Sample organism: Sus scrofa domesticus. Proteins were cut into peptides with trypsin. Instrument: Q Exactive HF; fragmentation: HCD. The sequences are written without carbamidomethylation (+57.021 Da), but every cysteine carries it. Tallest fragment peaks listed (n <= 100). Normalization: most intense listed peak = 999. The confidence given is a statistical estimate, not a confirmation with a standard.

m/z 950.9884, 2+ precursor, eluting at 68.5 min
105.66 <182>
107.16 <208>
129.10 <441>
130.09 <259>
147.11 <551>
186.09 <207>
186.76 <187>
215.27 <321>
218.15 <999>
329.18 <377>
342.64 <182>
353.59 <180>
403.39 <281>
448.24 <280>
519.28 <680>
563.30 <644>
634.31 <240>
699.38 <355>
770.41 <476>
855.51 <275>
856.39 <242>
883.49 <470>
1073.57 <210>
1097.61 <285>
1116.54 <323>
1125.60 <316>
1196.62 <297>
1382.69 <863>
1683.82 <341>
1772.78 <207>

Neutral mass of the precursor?
The expression (m/z − 1.00728) × 2 evaluates to 1899.962 Da.

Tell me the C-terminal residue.
K = lysine.

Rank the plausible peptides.
TREAQLALGNAAADATEAK
Reliability: 0.99

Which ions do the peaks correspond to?
y1 = 147.11, y2 = 218.15, y4 = 448.24, y5 = 519.28, y6 = 634.31, b6 = 699.38, b7 = 770.41, b8 = 883.49, b11 = 1125.60, b11^2 = 563.30, b12 = 1196.62, b14 = 1382.69, b17 = 1683.82, y1-18 = 129.10, y1-17 = 130.09, y3-18 = 329.18, a8 = 855.51, a11 = 1097.61, int(NA) = 186.09

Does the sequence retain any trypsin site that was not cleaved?
Cleavage did not occur after R2; the total is 1.

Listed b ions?
b6, b7, b8, b11, b12, b14 and b17.